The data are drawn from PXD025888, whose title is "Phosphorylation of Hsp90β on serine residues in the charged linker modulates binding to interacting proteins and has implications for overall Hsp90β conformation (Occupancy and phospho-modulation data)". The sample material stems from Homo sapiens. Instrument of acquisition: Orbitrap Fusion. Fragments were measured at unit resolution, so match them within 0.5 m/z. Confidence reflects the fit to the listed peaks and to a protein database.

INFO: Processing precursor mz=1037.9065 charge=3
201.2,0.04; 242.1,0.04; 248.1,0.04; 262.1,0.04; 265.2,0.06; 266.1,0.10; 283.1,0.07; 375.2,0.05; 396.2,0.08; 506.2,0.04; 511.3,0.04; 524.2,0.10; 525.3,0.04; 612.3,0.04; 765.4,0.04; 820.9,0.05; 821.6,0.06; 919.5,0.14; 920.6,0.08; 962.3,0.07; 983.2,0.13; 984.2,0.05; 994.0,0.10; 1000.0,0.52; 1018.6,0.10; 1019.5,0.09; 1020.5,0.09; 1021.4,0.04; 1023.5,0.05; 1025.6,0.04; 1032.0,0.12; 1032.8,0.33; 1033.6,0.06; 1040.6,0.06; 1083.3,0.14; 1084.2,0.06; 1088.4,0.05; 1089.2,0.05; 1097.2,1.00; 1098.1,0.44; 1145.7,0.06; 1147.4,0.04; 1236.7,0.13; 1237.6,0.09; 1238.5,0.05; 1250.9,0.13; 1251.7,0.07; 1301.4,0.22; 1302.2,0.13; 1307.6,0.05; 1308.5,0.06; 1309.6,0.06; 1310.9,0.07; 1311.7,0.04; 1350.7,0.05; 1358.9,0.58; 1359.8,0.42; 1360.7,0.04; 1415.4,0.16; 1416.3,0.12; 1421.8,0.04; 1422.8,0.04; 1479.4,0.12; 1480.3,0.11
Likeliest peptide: DLPR[Label:13C(6)15N(4)]PSEVNETILR[Label:13C(6)15N(4)]PLNVEPPLTDLQK[Label:13C(6)15N(2)] [confident]
PTMs: a heavy SILAC label on R4, a heavy SILAC label on R14 and a heavy SILAC label on K27
Chemical formula: C118[13C]18H227N27[15N]10O44
Share of listed intensity explained: 55%
Backbone bonds with an ion: 11 of 26
Protein match: Cell division cycle 5-like protein (CDC5L, Q99459)
Location: 544-570
Observed mass: 3110.698 Da
Order taken from the database: L2-R4, P5-N9, E10-R14, P15-V18, P20-L22
Interpreted peaks:
201.2,a2
265.2,y2-18
266.1,y2-17
283.1,y2
396.2,y3
511.3,y4
612.3,y5
820.9,b14(2+)
919.5,y8
920.6,y8 isotope
983.2,b17(2+) or y17(2+)
1000.0,y26(3+)
1018.6,b9
1032.0,p-18(3+)
1032.8,b18(2+)
1097.2,b19(2+)
1250.9,b22(2+)
1301.4,b23(2+)
1310.9,y23(2+)
1358.9,b24(2+)
1415.4,b25(2+)
1479.4,b26(2+)